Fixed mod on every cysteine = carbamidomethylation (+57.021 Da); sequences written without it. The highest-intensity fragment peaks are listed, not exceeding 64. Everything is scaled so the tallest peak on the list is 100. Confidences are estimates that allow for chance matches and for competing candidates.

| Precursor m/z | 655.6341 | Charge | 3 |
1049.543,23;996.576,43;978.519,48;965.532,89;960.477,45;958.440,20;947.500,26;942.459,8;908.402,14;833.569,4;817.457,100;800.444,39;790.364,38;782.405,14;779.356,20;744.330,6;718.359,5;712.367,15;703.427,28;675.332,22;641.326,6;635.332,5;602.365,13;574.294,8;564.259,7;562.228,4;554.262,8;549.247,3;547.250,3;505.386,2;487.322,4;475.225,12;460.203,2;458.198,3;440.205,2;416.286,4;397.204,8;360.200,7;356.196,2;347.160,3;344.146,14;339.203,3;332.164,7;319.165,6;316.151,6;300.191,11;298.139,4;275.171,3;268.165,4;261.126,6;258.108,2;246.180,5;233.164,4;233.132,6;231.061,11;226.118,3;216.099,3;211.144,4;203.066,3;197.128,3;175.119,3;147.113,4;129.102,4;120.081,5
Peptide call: PVAEPFAMDVESQSSDGAK - 0.90
Mods: none | Chemical formula: C83H129N21O32S | Monoisotopic mass: 1963.8833 Da | Precursor mass error: -1.4 ppm | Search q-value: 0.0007 | Protein: GPR1/FUN34/yaaH family protein (CHLRE_17g700750v5, A8IQG4) | Location: 3-21 | Measured neutral mass: 1963.880 Da
Peak identities: imm. F = 120.081; y1-H2O = 129.102; y1 = 147.113; b2 = 197.128; b3 = 268.165; y3 = 275.171; b4 = 397.204; y5-NH3 = 460.203; y6 = 564.259; b6 = 641.326; b7 = 712.367; y8 = 779.356; y9 = 908.402; b9 = 958.440

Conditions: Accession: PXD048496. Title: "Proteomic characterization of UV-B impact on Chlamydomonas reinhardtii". The analysed material came from Chlamydomonas reinhardtii. The study examines how UV-B exposure changes the proteome of the green alga Chlamydomonas reinhardtii, with attention to photoprotection and light-harvesting complex proteins. Cells were exposed to UV-B or kept under a UV-B-blocking filter, both under dim white light, for 16 h, in three biological replicates each. Conditions of this sample: material: cells, membrane-enriched pellet; treatment: control (UV-B blocked); time: 16 h; medium: High Salt Medium. The digesting enzyme was trypsin. Spectra were acquired on Q Exactive HF.